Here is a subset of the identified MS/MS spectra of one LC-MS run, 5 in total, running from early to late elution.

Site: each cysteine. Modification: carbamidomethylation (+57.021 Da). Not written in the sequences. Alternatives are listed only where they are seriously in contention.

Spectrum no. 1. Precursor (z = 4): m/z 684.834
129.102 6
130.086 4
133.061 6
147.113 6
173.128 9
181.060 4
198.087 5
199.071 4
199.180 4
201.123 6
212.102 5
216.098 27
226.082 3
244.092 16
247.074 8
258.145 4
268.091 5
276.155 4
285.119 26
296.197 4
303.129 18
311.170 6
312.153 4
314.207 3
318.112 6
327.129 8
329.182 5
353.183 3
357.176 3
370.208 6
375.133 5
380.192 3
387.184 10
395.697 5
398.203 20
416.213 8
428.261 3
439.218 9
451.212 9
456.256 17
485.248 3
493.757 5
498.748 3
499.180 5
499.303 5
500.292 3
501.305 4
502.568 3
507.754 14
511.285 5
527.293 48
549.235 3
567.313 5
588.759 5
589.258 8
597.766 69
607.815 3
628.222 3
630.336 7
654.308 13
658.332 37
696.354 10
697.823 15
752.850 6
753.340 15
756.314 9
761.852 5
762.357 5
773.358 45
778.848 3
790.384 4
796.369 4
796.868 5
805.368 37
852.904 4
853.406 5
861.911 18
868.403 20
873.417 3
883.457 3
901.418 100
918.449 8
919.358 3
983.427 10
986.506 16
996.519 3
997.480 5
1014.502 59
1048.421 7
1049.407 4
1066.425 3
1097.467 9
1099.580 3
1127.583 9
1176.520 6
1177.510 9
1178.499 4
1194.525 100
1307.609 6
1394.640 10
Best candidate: REGIAMDQLLSQSLPNDGDEKYEK 0.99
Intensity explained: 87%; Protein: Programmed cell death protein 2-like (PDCD2L, Q9BRP1); Position in protein: 217-240; Stretches of unproven order: R1-I4, G18-D19
Assigned peaks: 147.113 -> y1 | 276.155 -> y2 | 439.218 -> y3 | 567.313 -> y4 | 696.354 -> y5 | 868.403 -> y7 | 983.427 -> y8 | 1097.467 -> y9 | 549.235 -> y9^2+ | 1194.525 -> y10 | 597.766 -> y10^2+ | 1307.609 -> y11 | 654.308 -> y11^2+ | 1394.640 -> y12 | 697.823 -> y12^2+ | 761.852 -> y13^2+ | 805.368 -> y14^2+ | 861.911 -> y15^2+ | 918.449 -> y16^2+ | 456.256 -> b4 | 527.293 -> b5 | 658.332 -> b6 | 773.358 -> b7 | 387.184 -> b7^2+ | 901.418 -> b8 | 451.212 -> b8^2+ | 1014.502 -> b9 | 507.754 -> b9^2+ | 1127.583 -> b10 | 607.815 -> b11^2+ | 129.102 -> y1-18 | 130.086 -> y1-17 | 258.145 -> y2-18 | 1176.520 -> y10-18 | 588.759 -> y10-18^2+ | 589.258 -> y10-17^2+ | 752.850 -> y13-18^2+ | 753.340 -> y13-17^2+ | 796.369 -> y14-18^2+ | 852.904 -> y15-18^2+ | 853.406 -> y15-17^2+ | 997.480 -> b9-17 | 498.748 -> b9-18^2+ | 428.261 -> a4 | 630.336 -> a6 | 873.417 -> a8 | 986.506 -> a9 | 173.128 -> int. LS-28 | 198.087 -> int. SQ-18 | 201.123 -> int. LS | 212.102 -> int. PN | 216.098 -> int. SQ | 244.092 -> int. DQ | 247.074 -> int. MD | 285.119 -> int. SQS-18 | 296.197 -> int. LLS-18 | 303.129 -> int. SQS | 311.170 -> int. LSQ-18 | 314.207 -> int. LLS | 318.112 -> int. AMD | 327.129 -> int. PND | 329.182 -> int. LSQ | 357.176 -> int. DQL | 375.133 -> int. MDQ | 416.213 -> int. LSQS | 499.180 -> int. PNDGD | 628.222 -> int. PNDGDE | 762.357 -> y13^2+ isotope | 796.868 -> y14-18^2+ isotope

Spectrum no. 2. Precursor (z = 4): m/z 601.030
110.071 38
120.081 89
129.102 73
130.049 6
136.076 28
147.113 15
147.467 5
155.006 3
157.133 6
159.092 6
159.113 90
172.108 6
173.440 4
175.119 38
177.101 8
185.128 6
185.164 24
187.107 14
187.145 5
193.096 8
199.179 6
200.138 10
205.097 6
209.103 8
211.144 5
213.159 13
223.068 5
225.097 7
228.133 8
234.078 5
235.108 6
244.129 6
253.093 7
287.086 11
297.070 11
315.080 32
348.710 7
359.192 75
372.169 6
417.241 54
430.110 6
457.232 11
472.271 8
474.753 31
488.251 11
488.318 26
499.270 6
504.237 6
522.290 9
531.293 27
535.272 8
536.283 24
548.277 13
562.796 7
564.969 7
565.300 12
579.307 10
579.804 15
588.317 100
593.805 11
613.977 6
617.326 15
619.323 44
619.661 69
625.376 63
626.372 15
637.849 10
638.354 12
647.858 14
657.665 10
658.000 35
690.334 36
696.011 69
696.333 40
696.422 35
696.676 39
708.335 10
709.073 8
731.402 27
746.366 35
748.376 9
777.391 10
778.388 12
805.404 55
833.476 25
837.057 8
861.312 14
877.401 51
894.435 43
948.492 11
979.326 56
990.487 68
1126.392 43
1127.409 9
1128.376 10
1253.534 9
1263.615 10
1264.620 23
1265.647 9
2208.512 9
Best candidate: ADEDDYRDFVNLDHAHSLLR 0.90
Intensity explained: 37%; Protein: Programmed cell death protein 2-like (PDCD2L, Q9BRP1); Position in protein: 193-212; Stretches of unproven order: A1-E3, R7-F9, S17-L19
Assigned peaks: 175.119 -> y1 | 488.318 -> y4 | 625.376 -> y5 | 348.710 -> y6^2+ | 833.476 -> y7 | 417.241 -> y7^2+ | 948.492 -> y8 | 474.753 -> y8^2+ | 531.293 -> y9^2+ | 588.317 -> y10^2+ | 637.849 -> y11^2+ | 564.969 -> y14^3+ | 619.323 -> y15^3+ | 657.665 -> y16^3+ | 696.011 -> y17^3+ | 522.290 -> y9-18^2+ | 579.307 -> y10-18^2+ | 579.804 -> y10-17^2+ | 110.071 -> imm(H) | 120.081 -> imm(F) | 136.076 -> imm(Y) | 565.300 -> y14^3+ isotope | 619.661 -> y15^3+ isotope | 638.354 -> y11^2+ isotope

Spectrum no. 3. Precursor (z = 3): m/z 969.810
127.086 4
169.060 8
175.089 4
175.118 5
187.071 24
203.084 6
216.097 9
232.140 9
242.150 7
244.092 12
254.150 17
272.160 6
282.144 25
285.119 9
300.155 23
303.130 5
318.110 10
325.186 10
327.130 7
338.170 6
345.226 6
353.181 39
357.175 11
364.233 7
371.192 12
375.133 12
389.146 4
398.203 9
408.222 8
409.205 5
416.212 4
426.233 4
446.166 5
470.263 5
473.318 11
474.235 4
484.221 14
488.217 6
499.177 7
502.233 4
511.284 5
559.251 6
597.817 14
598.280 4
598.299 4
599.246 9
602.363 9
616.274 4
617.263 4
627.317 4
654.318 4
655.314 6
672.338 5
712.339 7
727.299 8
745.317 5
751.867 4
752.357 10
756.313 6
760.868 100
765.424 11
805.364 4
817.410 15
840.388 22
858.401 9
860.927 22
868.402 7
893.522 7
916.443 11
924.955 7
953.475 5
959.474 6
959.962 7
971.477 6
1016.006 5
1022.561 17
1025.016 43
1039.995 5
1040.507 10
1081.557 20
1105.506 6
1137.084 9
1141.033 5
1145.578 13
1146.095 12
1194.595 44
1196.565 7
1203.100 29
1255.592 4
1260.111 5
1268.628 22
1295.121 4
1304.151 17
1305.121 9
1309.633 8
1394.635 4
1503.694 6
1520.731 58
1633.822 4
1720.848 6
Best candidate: EGIAMDQLLSQSLPNDGDEKYEKTII 0.90
Intensity explained: 36%; Protein: Programmed cell death protein 2-like (PDCD2L, Q9BRP1); Position in protein: 218-243; Stretches of unproven order: E1-G2, S10-I26
Assigned peaks: 1146.095 -> y20^2+ | 187.071 -> b2 | 300.155 -> b3 | 371.192 -> b4 | 502.233 -> b5 | 617.263 -> b6 | 745.317 -> b7 | 858.401 -> b8 | 971.477 -> b9 | 1137.084 -> y20-18^2+ | 1194.595 -> y21-18^2+ | 1260.111 -> y22-18^2+ | 169.060 -> b2-18 | 282.144 -> b3-18 | 353.181 -> b4-18 | 484.221 -> b5-18 | 599.246 -> b6-18 | 840.388 -> b8-18 | 953.475 -> b9-18 | 1040.507 -> b10-18 | 1255.592 -> b12-18 | 272.160 -> a3 | 474.235 -> a5 | 242.150 -> int. GIA | 285.119 -> int. SQS-18 | 303.130 -> int. SQS | 318.110 -> int. AMD | 325.186 -> int. LPN | 327.130 -> int. PND | 357.175 -> int. DQL | 375.133 -> int. MDQ | 416.212 -> int. LSQS | 426.233 -> int. QSLP | 446.166 -> int. AMDQ | 470.263 -> int. DQLL | 488.217 -> int. MDQL | 499.177 -> int. PNDGD

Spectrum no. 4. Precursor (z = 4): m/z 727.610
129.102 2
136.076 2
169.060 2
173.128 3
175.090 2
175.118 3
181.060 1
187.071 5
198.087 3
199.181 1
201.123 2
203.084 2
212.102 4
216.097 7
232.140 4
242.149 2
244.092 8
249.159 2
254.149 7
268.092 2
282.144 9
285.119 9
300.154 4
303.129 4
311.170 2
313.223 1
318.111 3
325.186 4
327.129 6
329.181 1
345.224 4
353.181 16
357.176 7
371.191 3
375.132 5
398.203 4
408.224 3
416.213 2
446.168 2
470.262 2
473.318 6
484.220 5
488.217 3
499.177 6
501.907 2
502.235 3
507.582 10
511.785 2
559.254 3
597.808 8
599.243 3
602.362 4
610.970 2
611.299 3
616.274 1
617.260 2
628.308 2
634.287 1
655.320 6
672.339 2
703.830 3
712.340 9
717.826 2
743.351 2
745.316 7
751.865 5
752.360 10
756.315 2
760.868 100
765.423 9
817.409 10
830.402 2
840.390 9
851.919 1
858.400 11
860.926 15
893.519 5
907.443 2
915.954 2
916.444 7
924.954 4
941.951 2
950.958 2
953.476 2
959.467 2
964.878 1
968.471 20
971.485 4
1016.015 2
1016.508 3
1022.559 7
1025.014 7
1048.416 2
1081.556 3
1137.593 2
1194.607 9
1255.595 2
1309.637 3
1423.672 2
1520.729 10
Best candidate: EGIAMDQLLSQSLPNDGDEKYEKTII 0.90
Intensity explained: 30%; Protein: Programmed cell death protein 2-like (PDCD2L, Q9BRP1); Position in protein: 218-243; Stretches of unproven order: E1-G2, S10-I26
Assigned peaks: 187.071 -> b2 | 300.154 -> b3 | 371.191 -> b4 | 502.235 -> b5 | 617.260 -> b6 | 745.316 -> b7 | 858.400 -> b8 | 971.485 -> b9 | 1016.508 -> y18-18^2+ | 1194.607 -> y21-18^2+ | 169.060 -> b2-18 | 282.144 -> b3-18 | 353.181 -> b4-18 | 484.220 -> b5-18 | 599.243 -> b6-18 | 840.390 -> b8-18 | 953.476 -> b9-18 | 1255.595 -> b12-18 | 830.402 -> a8 | 242.149 -> int. GIA | 285.119 -> int. SQS-18 | 303.129 -> int. SQS | 311.170 -> int. LSQ-18 | 318.111 -> int. AMD | 325.186 -> int. LPN | 327.129 -> int. PND | 329.181 -> int. LSQ | 357.176 -> int. DQL | 375.132 -> int. MDQ | 416.213 -> int. LSQS | 446.168 -> int. AMDQ | 470.262 -> int. DQLL | 488.217 -> int. MDQL | 499.177 -> int. PNDGD | 136.076 -> imm(Y)

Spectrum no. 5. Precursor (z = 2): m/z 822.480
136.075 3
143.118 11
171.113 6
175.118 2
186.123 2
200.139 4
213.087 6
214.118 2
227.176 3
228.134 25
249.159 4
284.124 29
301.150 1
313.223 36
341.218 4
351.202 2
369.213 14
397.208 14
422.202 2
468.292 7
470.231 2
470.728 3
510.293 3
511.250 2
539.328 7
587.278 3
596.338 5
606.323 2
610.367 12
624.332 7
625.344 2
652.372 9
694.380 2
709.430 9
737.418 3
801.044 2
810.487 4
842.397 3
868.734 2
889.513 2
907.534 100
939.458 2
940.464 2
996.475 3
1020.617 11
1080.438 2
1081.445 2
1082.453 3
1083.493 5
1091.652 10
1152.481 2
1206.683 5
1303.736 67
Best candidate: LGGIPDALPTVAAPRPV 0.99
Intensity explained: 86%; Protein: Programmed cell death protein 2-like (PDCD2L, Q9BRP1); Position in protein: 32-48; Stretches of unproven order: L1-G2, P14-V17
Assigned peaks: 468.292 -> y4 | 539.328 -> y5 | 610.367 -> y6 | 709.430 -> y7 | 810.487 -> y8 | 907.534 -> y9 | 1020.617 -> y10 | 1091.652 -> y11 | 1206.683 -> y12 | 1303.736 -> y13 | 652.372 -> y13^2+ | 171.113 -> b2 | 228.134 -> b3 | 341.218 -> b4 | 624.332 -> b7 | 737.418 -> b8 | 606.323 -> b7-18 | 143.118 -> a2 | 200.139 -> a3 | 313.223 -> a4 | 596.338 -> a7 | 213.087 -> int. PD | 284.124 -> int. PDA | 369.213 -> int. PTVA | 397.208 -> int. IPDA

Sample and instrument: The material is from Homo sapiens. Precursors were fragmented using HCD.